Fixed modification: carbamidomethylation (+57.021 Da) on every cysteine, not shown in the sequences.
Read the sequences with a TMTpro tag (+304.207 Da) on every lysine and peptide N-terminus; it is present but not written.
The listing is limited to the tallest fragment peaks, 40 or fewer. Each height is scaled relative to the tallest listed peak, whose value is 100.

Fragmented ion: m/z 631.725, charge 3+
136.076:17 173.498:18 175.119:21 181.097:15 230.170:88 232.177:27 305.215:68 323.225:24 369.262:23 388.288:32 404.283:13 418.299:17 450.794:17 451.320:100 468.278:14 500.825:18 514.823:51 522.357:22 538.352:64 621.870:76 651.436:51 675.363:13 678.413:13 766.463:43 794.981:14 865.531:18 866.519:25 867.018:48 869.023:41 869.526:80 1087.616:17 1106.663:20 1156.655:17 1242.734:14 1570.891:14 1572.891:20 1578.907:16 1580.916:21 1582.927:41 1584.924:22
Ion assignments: y1 451.320, b5++ 621.870, tag ion 305.215, y2 538.352, b3++ 514.823, y3 651.436, y4 766.463, b1++ 369.262, y5 865.531, b2++ 450.794, y7 1156.655, immonium Y 136.076, b5 1242.734, b6++ 678.413
Proposed peptide: KYQVDLSK
Confidence: 99%
Molecular formula: C68[13C]21H148N14[15N]6O23; Intensity explained: 45%; Backbone bonds with an ion: 7 of 7; Source protein: Sodium/potassium-transporting ATPase subunit alpha-2 (Atp1a2, P06686); Residues: 52-59; Organism: Rattus norvegicus; Neutral mass: 1892.153 Da; Order taken from the database: none

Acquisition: This sample is of Rattus norvegicus origin. Experimental condition: material: whole brain. The peptides result from digestion with trypsin. MS/MS on Orbitrap Fusion, fragmentation by HCD.